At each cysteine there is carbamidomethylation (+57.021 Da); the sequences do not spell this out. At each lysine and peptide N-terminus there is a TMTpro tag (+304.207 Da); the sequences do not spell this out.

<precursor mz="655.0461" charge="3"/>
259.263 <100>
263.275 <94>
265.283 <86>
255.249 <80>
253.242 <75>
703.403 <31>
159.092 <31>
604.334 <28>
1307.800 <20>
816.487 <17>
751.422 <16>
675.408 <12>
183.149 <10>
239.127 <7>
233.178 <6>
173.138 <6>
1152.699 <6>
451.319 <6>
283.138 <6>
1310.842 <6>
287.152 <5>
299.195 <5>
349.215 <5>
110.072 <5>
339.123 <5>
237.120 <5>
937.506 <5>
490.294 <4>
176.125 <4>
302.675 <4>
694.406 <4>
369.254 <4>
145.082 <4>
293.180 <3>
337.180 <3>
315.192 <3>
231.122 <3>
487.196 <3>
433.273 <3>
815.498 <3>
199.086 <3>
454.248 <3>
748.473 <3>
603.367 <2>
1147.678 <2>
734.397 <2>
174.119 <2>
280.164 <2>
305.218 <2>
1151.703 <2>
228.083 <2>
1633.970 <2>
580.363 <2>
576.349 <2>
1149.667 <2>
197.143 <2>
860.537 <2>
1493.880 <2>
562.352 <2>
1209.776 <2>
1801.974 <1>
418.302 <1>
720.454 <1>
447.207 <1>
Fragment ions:
mz,ion
703.403,b4
159.092,imm W
604.334,b3
816.487,b5
751.422,y4
675.408,a4
451.319,y1
937.506,y5
490.294,b2
694.406,y3
433.273,b1
734.397,y4-NH3
580.363,y2
576.349,a3
562.352,y2-H2O
Putative peptide: QGNVLPLWGNEK
Chance of being right: 99%
Could also be: nothing close
Molecular formula: C77[13C]14H145N19[15N]4O24
Precursor error: -1.0 ppm
Matched intensity: 21%
Cleavages seen: 10 of 11
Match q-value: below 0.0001
Source protein: Pre-mRNA-splicing factor 38B (Prpf38b, A0A061INW6)
Location: 46-57
Species: Cricetulus griseus
Neutral mass: 1962.116 Da
Order not fixed by the main ion series: P6-L7

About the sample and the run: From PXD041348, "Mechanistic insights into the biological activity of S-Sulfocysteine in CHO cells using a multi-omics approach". The sample was prepared from Cricetulus griseus. The sample: run type: fraction series; strain: CHO-K1 GS; material: cells; extract: tryptic peptides, high pH reversed-phase fraction; fraction: fraction 4. Protein cleavage by trypsin. Instrument used: timsTOF Pro.